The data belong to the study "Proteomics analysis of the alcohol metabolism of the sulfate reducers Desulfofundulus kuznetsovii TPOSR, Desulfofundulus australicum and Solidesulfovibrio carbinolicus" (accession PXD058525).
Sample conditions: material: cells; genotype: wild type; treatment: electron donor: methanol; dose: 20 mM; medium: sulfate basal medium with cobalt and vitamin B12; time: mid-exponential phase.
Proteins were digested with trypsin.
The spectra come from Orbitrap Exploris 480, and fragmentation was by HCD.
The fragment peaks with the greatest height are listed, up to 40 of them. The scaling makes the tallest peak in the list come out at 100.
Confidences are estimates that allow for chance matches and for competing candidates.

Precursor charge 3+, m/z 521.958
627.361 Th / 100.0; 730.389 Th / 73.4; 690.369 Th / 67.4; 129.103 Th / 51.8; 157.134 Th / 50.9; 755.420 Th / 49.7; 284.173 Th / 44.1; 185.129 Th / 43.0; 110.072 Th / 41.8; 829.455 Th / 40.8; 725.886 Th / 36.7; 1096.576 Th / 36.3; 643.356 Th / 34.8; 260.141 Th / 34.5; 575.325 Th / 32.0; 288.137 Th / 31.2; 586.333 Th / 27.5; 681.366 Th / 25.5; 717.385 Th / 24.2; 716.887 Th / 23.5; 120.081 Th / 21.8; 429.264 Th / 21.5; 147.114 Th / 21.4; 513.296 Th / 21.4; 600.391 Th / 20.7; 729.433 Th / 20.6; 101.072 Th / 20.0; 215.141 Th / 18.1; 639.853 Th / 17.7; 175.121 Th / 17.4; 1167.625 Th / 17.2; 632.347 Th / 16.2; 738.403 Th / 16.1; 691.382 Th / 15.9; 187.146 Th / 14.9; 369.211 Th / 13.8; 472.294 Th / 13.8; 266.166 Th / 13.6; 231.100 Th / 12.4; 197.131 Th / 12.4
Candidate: LATEGDVIRLPDHK (probable)
Mods: none; Molecular formula: C68H114N20O22; Calculated monoisotopic mass: 1562.8417 Da; Matched intensity: 39%; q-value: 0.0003; Neutral mass: 1562.852 Da
Matched peaks: imm H at 110.072, y1-H2O+ at 129.103, y1+ at 147.114, a2+ at 157.134, b2+ at 185.129, y2+ at 284.173, y10++ at 575.325, y11++ at 639.853, y12-H2O++ at 681.366, y12++ at 690.369, y13-H2O++ at 716.887, y13-H2O++ 13C at 717.385, y13++ at 725.886
Likely co-fragmented peptide: LTVSGPLGGSR (2+), giving y1+ at 175.121, b2+ at 215.141, y6+ at 586.333, y7+ at 643.356, y8+ at 730.389, y9+ at 829.455